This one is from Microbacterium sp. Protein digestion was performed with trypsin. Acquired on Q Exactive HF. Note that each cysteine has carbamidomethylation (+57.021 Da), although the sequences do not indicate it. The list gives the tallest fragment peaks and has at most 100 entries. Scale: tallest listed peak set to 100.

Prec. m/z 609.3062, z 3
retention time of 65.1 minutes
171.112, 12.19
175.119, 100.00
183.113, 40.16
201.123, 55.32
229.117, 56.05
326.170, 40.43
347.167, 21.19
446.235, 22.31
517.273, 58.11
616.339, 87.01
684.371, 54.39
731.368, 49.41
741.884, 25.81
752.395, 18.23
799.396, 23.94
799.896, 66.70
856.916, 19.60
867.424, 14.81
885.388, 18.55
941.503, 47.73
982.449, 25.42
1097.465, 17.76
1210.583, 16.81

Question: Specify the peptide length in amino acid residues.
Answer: 17 amino acid residues.

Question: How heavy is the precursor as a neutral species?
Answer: M = (m/z − 1.00728) × 3 = 1824.897 Da.

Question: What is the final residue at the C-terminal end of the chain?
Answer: Arginine, i.e. R.

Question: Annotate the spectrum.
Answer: {"175.119": "y1", "347.167": "y3", "446.235": "y4", "517.273": "y5", "616.339": "y6", "731.368": "y7", "941.503": "y9", "684.371": "y13^2+", "741.884": "y14^2+", "799.396": "y15^2+", "856.916": "y16^2+", "229.117": "b2", "982.449": "b9", "201.123": "a2", "171.112": "int(VA)", "326.170": "int(PLD)"}

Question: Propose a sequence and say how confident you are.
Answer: IDDN[+0.9840]GNRVPLDVAVGDR
Estimated confidence: near certain

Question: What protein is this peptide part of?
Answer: Co-chaperonin GroES (groE, A0A4Y3QG41, Microbacterium testaceum), residues 50 to 66 (other genes whose proteins hold it: 2).

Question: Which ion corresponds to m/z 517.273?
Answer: Ion y5 is the peak at m/z 517.273: the last 5 residues (AVGDR), charge 1+.

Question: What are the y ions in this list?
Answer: y1, y3, y4, y5, y6, y7, y9, y13, y14, y15 and y16.

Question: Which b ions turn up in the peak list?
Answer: b2 and b9.